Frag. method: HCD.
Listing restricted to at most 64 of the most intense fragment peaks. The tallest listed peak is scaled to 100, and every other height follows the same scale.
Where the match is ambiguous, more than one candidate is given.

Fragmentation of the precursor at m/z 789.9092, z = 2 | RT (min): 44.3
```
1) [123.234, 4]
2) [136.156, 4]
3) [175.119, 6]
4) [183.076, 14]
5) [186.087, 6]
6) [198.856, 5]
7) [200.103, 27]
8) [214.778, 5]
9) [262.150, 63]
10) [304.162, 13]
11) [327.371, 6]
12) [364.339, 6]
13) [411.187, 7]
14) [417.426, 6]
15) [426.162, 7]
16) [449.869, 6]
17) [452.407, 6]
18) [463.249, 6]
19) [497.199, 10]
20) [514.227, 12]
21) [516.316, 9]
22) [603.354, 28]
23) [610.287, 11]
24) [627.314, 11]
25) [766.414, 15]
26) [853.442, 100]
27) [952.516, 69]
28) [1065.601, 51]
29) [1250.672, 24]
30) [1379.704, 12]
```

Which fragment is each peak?
  175.119 y1
  183.076 b2-NH3
  186.087 NA internal
  200.103 b2
  304.162 y2
  426.162 b4-NH3
  497.199 b5-NH3
  514.227 b5
  516.316 y4
  603.354 y5
  610.287 b6-NH3
  627.314 b6
  766.414 y6
  853.442 y7
  952.516 y8
  1065.601 y9
  1250.672 y11
  1379.704 y12

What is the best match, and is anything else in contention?
AQENALVSYSLVER
Confidence: 99%
Runners-up: none found

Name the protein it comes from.
Protocadherin alpha-10 (PCDHA10, Q9Y5I2), residues 483 to 496 (shared; other genes: 10).

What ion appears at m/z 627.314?
The ion observed at m/z 627.314 is b6. It represents the first 6 residues (AQENAL), charge 1+.